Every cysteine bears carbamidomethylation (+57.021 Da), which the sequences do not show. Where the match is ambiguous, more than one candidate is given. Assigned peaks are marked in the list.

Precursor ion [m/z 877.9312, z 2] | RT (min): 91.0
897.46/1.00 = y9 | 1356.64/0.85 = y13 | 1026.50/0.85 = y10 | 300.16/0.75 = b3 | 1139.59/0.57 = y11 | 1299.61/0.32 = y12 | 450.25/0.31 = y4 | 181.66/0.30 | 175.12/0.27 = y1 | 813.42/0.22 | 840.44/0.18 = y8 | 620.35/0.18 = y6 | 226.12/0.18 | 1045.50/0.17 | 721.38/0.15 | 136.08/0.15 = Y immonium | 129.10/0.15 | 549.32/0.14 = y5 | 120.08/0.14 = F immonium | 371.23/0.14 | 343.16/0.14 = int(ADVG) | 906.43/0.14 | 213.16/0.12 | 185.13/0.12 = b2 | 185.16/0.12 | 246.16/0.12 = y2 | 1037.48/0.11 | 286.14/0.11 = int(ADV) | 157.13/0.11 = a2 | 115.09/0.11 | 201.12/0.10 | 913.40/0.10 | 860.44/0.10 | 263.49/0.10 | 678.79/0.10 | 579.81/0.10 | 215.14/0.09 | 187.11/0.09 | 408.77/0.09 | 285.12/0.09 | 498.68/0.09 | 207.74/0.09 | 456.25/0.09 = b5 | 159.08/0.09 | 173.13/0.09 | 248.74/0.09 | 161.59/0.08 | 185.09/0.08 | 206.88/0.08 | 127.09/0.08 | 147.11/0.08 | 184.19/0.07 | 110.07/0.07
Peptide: LADVGCLEGGYAVGFAR
Conf.: 99%
Modifications: only the fixed ones
Formula: C77H119N21O24S
Calculated mass: 1753.8458 Da
Mass error: +1.2 ppm
Matched intensity: 62%
Bonds covered: 13 of 16
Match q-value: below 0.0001
Organism: Mycobacterium tuberculosis

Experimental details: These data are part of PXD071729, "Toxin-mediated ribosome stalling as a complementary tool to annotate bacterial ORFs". This sample is of Mycobacterium tuberculosis H37Rv origin. Peptides were produced with trypsin as the protease. The instrument in this experiment was Orbitrap Eclipse.